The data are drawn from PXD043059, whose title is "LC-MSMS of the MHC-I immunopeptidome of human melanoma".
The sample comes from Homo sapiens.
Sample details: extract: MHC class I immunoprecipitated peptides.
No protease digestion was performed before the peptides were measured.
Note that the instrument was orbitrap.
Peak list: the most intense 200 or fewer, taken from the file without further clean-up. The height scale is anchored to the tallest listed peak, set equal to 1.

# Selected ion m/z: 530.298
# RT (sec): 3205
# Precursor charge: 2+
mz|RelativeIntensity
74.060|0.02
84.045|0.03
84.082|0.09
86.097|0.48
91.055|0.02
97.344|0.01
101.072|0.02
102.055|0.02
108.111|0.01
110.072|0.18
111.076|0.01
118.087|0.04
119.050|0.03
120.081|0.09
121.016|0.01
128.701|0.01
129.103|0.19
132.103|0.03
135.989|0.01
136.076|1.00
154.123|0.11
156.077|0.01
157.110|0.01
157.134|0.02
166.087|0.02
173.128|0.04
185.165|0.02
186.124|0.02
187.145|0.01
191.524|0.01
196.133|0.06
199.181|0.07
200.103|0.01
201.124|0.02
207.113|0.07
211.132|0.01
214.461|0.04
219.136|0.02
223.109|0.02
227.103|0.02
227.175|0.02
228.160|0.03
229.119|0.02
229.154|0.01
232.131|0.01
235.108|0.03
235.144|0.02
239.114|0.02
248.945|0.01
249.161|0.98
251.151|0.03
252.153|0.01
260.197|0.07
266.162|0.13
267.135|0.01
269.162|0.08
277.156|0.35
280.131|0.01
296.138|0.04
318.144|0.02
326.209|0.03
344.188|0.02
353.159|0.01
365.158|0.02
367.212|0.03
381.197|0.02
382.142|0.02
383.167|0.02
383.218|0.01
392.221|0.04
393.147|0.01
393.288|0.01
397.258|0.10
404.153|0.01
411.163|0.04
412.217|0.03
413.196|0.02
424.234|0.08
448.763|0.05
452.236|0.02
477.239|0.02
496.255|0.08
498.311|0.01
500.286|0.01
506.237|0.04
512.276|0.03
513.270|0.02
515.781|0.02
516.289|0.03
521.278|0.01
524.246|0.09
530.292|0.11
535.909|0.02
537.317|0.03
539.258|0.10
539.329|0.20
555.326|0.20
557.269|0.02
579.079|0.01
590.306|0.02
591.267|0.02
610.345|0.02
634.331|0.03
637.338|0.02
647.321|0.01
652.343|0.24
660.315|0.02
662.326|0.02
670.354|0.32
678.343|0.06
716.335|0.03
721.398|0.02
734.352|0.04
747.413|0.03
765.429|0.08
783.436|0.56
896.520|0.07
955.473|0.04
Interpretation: YLIDGTHKI
Confidence in the match: 99%
Calculated mass: 1058.5760 Da
Share of listed intensity explained: 69%
Cleavages seen: 8 of 8
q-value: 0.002
Neutral mass: 1058.581 Da
Order not fixed by the main ion series: none
Peak labels: 132.10: y(1); 260.20: y(2); 397.26: y(3); 498.31: y(4); 555.33: y(5); 670.35: y(6); 783.44: y(7); 392.22: y(7)++; 896.52: y(8); 448.76: y(8)++; 277.16: b(2); 537.32: y(5)-H2O; 269.16: y(5)-H2O++; 652.34: y(6)-H2O; 765.43: y(7)-H2O; 383.22: y(7)-H2O++; 249.16: a(2); 530.29: parent++; 199.18: int LI-CO; 201.12: int ID-CO; 227.18: int LI; 229.12: int ID; 239.11: int TH; 266.16: int HK; 296.14: int GTH; 367.21: int THK; 411.16: int DGTH; 424.23: int GTHK; 74.06: imm T; 84.08: imm K-NH3; 86.10: imm L/I; 110.07: imm H; 136.08: imm Y; 111.08: imm H M+1